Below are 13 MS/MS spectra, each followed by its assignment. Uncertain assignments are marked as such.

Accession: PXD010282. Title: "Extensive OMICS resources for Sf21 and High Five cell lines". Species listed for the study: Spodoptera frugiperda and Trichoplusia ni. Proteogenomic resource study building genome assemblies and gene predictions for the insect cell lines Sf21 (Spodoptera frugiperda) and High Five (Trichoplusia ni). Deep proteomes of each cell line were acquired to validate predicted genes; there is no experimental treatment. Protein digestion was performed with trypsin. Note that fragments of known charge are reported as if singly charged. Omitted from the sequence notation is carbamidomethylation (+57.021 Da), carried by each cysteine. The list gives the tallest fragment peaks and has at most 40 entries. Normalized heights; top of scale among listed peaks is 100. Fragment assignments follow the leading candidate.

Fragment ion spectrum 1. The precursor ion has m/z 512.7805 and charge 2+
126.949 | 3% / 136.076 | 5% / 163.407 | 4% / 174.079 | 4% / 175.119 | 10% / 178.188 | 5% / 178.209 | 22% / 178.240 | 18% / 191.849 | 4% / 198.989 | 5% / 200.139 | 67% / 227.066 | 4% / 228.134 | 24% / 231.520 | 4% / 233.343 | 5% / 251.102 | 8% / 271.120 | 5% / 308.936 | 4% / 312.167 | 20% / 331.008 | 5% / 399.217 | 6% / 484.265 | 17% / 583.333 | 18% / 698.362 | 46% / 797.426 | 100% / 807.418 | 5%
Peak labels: y1 at 175.119, a2 at 200.139, b2 at 228.134, y7^2+ at 399.217, y4 at 484.265, y5 at 583.333, y6 at 698.362, y7 at 797.426
Interpretation: NIVDVTHAR (99%)
Molecular formula: C43H73N15O14 | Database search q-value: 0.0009 | Stretches of unproven order: N1-I2, T6-A8

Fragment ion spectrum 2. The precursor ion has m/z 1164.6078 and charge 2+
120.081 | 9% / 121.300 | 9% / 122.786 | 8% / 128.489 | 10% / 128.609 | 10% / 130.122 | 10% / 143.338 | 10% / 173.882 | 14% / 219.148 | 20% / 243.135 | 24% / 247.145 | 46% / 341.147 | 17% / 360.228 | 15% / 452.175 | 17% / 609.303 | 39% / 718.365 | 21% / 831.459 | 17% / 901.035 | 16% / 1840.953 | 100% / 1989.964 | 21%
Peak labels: imm(F) at 120.081, a2 at 219.148, b2 at 247.145, int(PQD) at 341.147, b3 at 360.228, y6 at 718.365, y7 at 831.459
Interpretation: FVLEPQDIEALNQLSEQNIK (60%)

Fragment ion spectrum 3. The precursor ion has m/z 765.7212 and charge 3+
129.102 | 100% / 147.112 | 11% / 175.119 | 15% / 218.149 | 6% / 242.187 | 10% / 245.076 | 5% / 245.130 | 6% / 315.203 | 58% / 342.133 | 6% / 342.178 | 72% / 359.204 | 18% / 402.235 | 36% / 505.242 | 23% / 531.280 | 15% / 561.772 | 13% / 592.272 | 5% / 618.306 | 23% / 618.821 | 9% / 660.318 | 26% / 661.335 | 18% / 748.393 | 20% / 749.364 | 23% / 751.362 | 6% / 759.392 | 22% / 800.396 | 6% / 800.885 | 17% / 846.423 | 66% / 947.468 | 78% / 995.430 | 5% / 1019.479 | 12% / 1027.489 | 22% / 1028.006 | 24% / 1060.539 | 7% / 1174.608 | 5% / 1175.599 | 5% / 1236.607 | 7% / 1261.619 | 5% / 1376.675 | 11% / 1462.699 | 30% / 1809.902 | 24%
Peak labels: y1-18 at 129.102, y1 at 147.112, y2 at 218.149, b2 at 242.187, int(DE) at 245.076, y3 at 315.203, y4 at 402.235, y5 at 531.280, b11^2+ at 618.306, y6 at 660.318, y7 at 759.392, y15^2+ at 800.396, y8 at 846.423, y9 at 947.468, y19^2+ at 1027.489, y10 at 1060.539, y11 at 1174.608, y12 at 1261.619, y14 at 1462.699, y17 at 1809.902
Interpretation: IKDEPLHSNSNLTSVEESPAK (99%)
Molecular formula: C97H159N27O37 | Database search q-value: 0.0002 | Stretches of unproven order: I1-K2, D3-E4, P5-L6, S8-N9

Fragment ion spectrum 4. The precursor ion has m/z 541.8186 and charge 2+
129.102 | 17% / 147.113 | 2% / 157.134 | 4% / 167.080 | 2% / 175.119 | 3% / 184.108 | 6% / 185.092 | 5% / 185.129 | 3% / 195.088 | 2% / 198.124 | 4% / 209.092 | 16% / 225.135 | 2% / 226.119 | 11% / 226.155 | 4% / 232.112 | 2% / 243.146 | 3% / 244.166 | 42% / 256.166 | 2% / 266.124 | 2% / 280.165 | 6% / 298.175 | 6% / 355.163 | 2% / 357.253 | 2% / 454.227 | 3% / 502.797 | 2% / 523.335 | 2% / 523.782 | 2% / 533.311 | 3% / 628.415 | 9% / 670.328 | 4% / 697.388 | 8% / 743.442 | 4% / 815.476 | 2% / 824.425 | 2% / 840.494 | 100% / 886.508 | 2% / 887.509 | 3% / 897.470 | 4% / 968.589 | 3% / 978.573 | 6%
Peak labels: y1 at 175.119, b2-18 at 225.135, b2-17 at 226.119, int(KP) at 226.155, b2 at 243.146, prec-17^2+ at 533.311, y5 at 628.415, y6 at 743.442, y7 at 840.494, y8 at 968.589
Interpretation: NKPDNLIIR (99%)
Molecular formula: C47H83N15O14 | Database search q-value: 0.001 | Stretches of unproven order: N5-I8

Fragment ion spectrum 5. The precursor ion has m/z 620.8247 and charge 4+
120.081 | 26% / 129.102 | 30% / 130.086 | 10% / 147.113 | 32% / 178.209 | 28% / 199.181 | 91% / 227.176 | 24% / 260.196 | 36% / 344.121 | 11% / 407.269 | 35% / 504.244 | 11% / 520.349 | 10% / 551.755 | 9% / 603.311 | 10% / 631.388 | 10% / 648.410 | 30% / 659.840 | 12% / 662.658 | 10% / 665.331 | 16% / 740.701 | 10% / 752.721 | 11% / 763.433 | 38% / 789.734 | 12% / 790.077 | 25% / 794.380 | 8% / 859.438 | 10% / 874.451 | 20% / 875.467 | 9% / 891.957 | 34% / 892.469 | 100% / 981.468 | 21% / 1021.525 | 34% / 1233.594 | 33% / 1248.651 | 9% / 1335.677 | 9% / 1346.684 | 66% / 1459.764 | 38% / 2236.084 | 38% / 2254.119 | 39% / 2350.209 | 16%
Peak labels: imm(F) at 120.081, y1-18 at 129.102, y1-17 at 130.086, y1 at 147.113, a2 at 199.181, b2 at 227.176, y2 at 260.196, int(NND) at 344.121, y3 at 407.269, int(DQLF) at 504.244, y4 at 520.349, y5-17 at 631.388, y5 at 648.410, y11-17^2+ at 659.840, b12-17^2+ at 665.331, y6 at 763.433, y20^3+ at 789.734, b15^2+ at 859.438, y7-17 at 875.467, y15^2+ at 891.957, y7 at 892.469, y8 at 1021.525, y10 at 1248.651, y11 at 1335.677, b12 at 1346.684, b13 at 1459.764, y19-18 at 2236.084, y19 at 2254.119
Interpretation: LLNNDKPVNHSNLEEDQLFLK (99%)
Molecular formula: C109H174N30O36 | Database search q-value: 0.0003 | Stretches of unproven order: N3-K6, P7-H10

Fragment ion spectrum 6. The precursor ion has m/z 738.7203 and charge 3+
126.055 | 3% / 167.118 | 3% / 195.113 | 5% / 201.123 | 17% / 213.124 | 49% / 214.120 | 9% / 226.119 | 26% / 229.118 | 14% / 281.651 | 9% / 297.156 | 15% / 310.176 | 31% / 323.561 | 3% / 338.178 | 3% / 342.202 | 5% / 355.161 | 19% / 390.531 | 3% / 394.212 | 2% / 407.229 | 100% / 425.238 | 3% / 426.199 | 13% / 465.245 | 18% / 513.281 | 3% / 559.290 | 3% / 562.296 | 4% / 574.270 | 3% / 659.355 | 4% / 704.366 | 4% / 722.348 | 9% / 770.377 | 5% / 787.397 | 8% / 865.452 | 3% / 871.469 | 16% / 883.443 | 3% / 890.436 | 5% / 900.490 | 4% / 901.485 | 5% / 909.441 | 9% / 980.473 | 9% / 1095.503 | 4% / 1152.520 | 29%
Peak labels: y2-18 at 195.113, a2 at 201.123, y2 at 213.124, int(PQ) at 226.119, b2 at 229.118, int(APQ) at 297.156, y3 at 310.176, b3 at 342.202, int(PQE) at 355.161, int(PQAP) at 394.212, y4 at 407.229, b4-18 at 425.238, int(PQEA) at 426.199, int(PQAPA) at 465.245, int(PQAPAP) at 562.296, b6 at 704.366, b7-18 at 787.397, y9 at 871.469, b8-18 at 900.490
Interpretation: DLLTNFTLPQEAPQAPAPPPP (90%)
Molecular formula: C102H156N24O31 | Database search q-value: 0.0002 | Stretches of unproven order: D1-L2, T4-F6, T7-A12, P13-A17

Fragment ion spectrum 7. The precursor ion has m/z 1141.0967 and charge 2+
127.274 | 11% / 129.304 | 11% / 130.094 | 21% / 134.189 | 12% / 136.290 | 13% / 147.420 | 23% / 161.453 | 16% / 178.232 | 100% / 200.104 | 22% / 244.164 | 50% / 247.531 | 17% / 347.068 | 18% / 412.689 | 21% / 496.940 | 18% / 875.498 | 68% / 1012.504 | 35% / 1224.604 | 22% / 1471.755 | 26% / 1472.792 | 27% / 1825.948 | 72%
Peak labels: b2 at 200.104, y2 at 244.164, y15 at 1471.755, y19 at 1825.948
Interpretation: AQQKPGAEPVFAPASDVSASVPK (60%)

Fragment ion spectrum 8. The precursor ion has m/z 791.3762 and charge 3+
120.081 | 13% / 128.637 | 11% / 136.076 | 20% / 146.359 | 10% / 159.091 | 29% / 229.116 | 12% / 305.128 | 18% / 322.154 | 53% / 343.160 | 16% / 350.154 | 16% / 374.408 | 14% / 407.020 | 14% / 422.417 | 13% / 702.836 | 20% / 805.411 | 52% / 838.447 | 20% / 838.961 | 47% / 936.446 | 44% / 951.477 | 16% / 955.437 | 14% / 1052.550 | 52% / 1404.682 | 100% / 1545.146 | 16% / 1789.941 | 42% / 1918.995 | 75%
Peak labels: imm(Y) at 136.076, imm(W) at 159.091, a2 at 322.154, int(LDN) at 343.160, b2 at 350.154, y13^2+ at 702.836, y8 at 805.411, y9 at 936.446, y17^2+ at 955.437, y13 at 1404.682
Interpretation: WYLDNIYPELEMGGDSVDKK (90%)
Molecular formula: C107H158N24O35S | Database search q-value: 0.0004 | Stretches of unproven order: W1-Y2, D4-Y7, P8-E11, G13-K20

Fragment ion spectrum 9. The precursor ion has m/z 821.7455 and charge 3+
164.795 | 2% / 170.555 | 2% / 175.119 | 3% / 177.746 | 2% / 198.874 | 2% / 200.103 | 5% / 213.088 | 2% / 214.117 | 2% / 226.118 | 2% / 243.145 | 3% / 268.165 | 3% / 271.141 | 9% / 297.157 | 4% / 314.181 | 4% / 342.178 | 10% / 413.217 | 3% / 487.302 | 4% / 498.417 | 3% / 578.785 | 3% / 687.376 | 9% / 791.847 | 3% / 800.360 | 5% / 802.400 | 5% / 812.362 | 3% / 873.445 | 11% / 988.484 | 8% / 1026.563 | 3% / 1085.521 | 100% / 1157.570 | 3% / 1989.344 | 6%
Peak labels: y1 at 175.119, b3 at 200.103, int(PD) at 213.088, int(AAA) at 214.117, a4 at 243.145, int(APV) at 268.165, b4 at 271.141, int(GAAP) at 297.157, a5 at 314.181, b5 at 342.178, b6 at 413.217, y4 at 487.302, y11^2+ at 578.785, y6 at 687.376, y18-17^2+ at 791.847, y18^2+ at 800.360, y7 at 802.400, y8 at 873.445, y9 at 988.484, y10 at 1085.521
Interpretation: GAAAAAPVALAGGSGGGAAPDADAELQAR (90%)
Molecular formula: C102H167N33O38 | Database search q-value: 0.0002 | Stretches of unproven order: G1-A3, P7-A11, G12-A18, A24-E25, L26-A28

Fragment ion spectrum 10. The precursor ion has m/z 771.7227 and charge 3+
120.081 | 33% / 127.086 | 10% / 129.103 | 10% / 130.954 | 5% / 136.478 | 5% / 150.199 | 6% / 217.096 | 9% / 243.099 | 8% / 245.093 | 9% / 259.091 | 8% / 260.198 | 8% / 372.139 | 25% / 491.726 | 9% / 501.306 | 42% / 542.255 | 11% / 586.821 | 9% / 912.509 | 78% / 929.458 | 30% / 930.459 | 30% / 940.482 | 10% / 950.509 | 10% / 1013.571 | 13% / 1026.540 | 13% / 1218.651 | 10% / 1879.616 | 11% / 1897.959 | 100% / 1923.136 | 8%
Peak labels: imm(F) at 120.081, y1-18 at 129.103, b2-17 at 245.093, y5 at 501.306, y9 at 912.509, y18-18^2+ at 940.482, y10 at 1013.571, y20^2+ at 1026.540, y18 at 1897.959
Interpretation: FNGPPSDTLSFHTPEGKPGTVK (60%)

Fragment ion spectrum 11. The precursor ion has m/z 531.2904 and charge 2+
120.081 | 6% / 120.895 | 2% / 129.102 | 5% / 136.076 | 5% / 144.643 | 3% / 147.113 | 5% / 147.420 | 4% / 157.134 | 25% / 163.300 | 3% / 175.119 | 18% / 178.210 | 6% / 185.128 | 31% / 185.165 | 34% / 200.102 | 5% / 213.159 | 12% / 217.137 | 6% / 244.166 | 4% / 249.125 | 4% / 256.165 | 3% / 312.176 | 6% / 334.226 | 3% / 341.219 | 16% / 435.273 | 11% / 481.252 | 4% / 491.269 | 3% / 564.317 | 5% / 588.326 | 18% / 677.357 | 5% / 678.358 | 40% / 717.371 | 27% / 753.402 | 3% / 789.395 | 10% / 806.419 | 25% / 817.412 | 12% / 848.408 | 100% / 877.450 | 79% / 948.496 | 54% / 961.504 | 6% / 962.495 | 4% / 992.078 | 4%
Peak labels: imm(F) at 120.081, a2 at 157.134, y1 at 175.119, b2 at 185.128, int(AQ) at 200.102, b3 at 256.165, y3 at 435.273, y4 at 564.317, y5 at 678.358, y6-17 at 789.395, y6 at 806.419, y7 at 877.450, y8 at 948.496
Interpretation: IAAQNEFLR (99%)
Molecular formula: C47H76N14O14 | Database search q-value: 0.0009 | Stretches of unproven order: F7-L8

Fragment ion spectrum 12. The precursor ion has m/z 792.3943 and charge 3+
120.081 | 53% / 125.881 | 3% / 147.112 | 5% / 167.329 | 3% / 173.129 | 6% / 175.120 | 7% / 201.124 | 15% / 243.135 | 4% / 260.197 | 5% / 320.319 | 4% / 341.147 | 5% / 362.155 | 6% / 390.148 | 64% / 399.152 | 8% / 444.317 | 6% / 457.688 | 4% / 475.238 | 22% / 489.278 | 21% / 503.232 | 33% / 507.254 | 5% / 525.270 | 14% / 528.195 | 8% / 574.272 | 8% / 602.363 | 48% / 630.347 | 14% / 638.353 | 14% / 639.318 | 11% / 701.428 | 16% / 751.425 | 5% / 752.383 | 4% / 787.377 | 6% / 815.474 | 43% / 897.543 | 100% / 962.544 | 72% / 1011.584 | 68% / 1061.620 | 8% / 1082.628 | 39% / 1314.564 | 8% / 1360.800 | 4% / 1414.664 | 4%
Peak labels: imm(F) at 120.081, a2 at 173.129, y1 at 175.120, b2 at 201.124, int(PDAD) at 399.152, y4 at 489.278, int(PDADE) at 528.195, y5 at 602.363, y6 at 701.428, b8 at 787.377, y7 at 815.474, y8 at 962.544, y9 at 1061.620, b13 at 1314.564
Interpretation: SLLEGGETPDADEVFNVINSLR (90%)
Molecular formula: C102H163N27O38 | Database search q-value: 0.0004 | Stretches of unproven order: S1-L2, L3-T8, P9-E13, N19-L21

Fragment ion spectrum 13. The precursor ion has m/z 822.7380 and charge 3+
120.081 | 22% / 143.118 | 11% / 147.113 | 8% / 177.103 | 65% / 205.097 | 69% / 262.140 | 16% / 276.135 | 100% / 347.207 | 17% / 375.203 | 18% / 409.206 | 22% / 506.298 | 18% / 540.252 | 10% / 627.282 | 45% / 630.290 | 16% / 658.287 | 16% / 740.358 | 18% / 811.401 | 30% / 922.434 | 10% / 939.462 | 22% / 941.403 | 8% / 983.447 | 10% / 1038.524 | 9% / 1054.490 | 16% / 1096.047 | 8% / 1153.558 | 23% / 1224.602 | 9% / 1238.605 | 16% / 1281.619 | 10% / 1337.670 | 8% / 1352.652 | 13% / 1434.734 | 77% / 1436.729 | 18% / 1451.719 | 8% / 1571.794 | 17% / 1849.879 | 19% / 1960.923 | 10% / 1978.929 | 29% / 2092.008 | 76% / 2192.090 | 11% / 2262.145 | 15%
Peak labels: imm(F) at 120.081, y1 at 147.113, a2 at 177.103, b2 at 205.097, y2 at 262.140, b3 at 276.135, a4 at 347.207, b4 at 375.203, y3 at 409.206, y4 at 540.252, y5 at 627.282, y6 at 740.358, y7 at 811.401, y8-17 at 922.434, y8 at 939.462, y9 at 1038.524, y19^2+ at 1096.047, y11 at 1238.605, y12 at 1337.670, y13 at 1434.734, y14 at 1571.794, y16 at 1849.879, y17-18 at 1960.923, y17 at 1978.929, y18 at 2092.008, y20 at 2262.145
Interpretation: GFAVIEYDHPVEAVQAISMFDK (99%)
Molecular formula: C113H168N26O34S | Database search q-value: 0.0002 | Stretches of unproven order: G1-F2, Y7-D8, E12-A13